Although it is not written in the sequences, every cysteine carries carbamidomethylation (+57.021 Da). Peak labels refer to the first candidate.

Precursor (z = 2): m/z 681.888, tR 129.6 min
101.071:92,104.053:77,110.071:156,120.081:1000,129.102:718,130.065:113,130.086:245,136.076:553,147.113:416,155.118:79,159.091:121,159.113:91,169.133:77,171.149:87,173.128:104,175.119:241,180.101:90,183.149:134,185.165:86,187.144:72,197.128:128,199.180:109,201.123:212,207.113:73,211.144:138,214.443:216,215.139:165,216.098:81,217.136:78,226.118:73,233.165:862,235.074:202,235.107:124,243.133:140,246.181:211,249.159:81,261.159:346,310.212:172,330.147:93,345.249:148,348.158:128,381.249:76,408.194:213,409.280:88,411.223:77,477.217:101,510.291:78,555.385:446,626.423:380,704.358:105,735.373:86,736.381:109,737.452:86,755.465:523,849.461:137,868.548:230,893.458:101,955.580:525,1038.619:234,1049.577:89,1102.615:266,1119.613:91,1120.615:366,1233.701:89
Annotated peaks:
104.05  imm M
120.08  imm F
129.10  y1-H2O
130.09  y1-NH3
147.11  y1
173.13  int. SL-CO
183.15  int. PI-CO
201.12  int. SL
211.14  int. PI
215.14  int. LE-CO
233.17  a2
235.07  int. M[+15.9949]S
243.13  int. LE
246.18  y2
261.16  b2
310.21  int. PIV
330.15  int. IM[+15.9949]S-H2O
345.25  y3
348.16  int. IM[+15.9949]S
381.25  int. APIV
408.19  b3
409.28  int. PIVV
411.22  int. LEAP
477.22  b4-H2O
555.39  y5
626.42  y6
737.45  y7-H2O
755.47  y7
868.55  y8
955.58  y9
1038.62  y10-CH4SO
1102.62  y10
Peptide: FIM[+15.9949]SLEAPIVVK [99%]
Modifications: oxidation on M3
Elemental formula: C64H107N13O17S
Theoretical neutral mass: 1361.7629 Da
Bonds covered: 9 of 11
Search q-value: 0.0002
Observed mass: 1361.761 Da

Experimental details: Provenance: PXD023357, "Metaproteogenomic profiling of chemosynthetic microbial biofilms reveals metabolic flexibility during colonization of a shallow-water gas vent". The sample: organism: microbial mat metagenome (Epsilon- and Gammaproteobacteria); material: filamentous microbial biofilm; setting: shallow-water marine gas vent, about 3 m depth; extract: total protein, Laemmli buffer and urea, in-gel trypsin digest; method: label-free nanoLC-MS/MS, C18, Q Exactive HF, data-dependent acquisition. Proteins were digested with trypsin.